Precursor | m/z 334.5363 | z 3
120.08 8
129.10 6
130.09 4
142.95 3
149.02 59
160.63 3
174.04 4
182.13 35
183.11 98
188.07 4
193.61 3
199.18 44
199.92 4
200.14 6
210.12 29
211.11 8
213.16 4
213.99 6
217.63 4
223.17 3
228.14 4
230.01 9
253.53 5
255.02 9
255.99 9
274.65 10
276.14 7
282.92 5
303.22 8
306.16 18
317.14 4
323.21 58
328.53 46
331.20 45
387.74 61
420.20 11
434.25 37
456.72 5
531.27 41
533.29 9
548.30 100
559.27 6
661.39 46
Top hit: QVLLNMRK
ID confidence: confident, 99%
Formula: C43H80N14O11S
Monoisotopic mass: 1000.5852 Da
Error: +1.9 ppm
Share of listed intensity explained: 58%
Bond coverage: 5 of 7
Protein match: Tyrosine-protein phosphatase non-receptor type 2 (PTPN2, P17706)
Location: 246-253
Taxon: Homo sapiens
Order not fixed by the main ion series: Q1-V2, R7-K8
Peak assignments:
| m/z | ion |
|---|---|
| 548.30 | y4 |
| 387.74 | y6^2+ |
| 323.21 | b3-H2O |
| 661.39 | y5 |
| 328.53 | precursor-H2O^3+ |
| 331.20 | y5^2+ |
| 531.27 | y4-NH3 |
| 434.25 | y3 |
| 210.12 | b2-H2O |
| 274.65 | y4^2+ |
| 303.22 | y2 |
| 211.11 | b2-NH3 |
| 129.10 | y1-H2O |
| 200.14 | a2 |
| 217.63 | y3^2+ |
| 213.16 | internal VL |
| 130.09 | y1-NH3 |

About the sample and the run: organism=Homo sapiens. The proteins underwent trypsin digestion. Dissociation method: HCD.